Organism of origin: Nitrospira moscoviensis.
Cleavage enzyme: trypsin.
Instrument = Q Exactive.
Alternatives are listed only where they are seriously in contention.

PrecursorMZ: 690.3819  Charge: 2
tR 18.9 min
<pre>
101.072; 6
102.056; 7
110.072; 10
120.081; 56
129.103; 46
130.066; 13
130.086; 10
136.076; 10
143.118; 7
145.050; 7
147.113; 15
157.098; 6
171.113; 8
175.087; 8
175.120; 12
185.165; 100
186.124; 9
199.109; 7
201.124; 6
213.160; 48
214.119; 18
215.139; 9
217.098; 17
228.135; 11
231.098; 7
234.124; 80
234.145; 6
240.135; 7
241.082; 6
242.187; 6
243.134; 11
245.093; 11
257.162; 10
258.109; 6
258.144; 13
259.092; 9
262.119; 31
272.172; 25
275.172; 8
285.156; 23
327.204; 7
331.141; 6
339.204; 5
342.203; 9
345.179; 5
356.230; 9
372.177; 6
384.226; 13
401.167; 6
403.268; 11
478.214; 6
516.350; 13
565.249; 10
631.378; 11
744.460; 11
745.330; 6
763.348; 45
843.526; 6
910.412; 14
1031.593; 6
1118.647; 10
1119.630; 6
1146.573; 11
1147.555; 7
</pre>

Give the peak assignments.
101.072 Imm-Q; 120.081 Imm-F; 129.103 y1-H2O; 130.086 y1-NH3; 147.113 y1; 234.124 a2; 245.093 b2-NH3; 257.162 y2-H2O; 258.144 y2-NH3; 262.119 b2; 275.172 y2; 331.141 b3-H2O; 403.268 y3; 516.350 y4; 631.378 y5; 744.460 y6; 843.526 y7; 1031.593 y9; 1118.647 y10

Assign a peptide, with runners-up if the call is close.
1. NFSSTVIDLKQK | near certain
Probable second peptide in the scan: VLEEFPTSDESK/2 at m/z 690.83, with 213.160 b2; 234.145 y2; 342.203 b3; 478.214 y4; 565.249 y5; 763.348 y7; 910.412 y8